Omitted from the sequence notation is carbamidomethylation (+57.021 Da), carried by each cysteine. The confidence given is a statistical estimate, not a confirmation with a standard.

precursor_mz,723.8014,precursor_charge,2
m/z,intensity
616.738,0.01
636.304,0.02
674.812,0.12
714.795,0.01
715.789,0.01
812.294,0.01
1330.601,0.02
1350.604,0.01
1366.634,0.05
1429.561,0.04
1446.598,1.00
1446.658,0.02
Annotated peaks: y8 (636.304) | precursor-98(2+) (674.812) | precursor-18(2+) (714.795) | precursor (1446.598)
Putative peptide: RNS(ph)CNVGGGGGGFK
Posterior probability: 0.60
Close rivals: -
Observed mass: 1445.588 Da

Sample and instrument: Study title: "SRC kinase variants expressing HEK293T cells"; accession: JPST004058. The sample under study is from Homo sapiens. Experimental condition: strain: HEK293T; material: cell lysate; extract: TiO2 phosphopeptide enrichment. Protease for the digest: trypsin.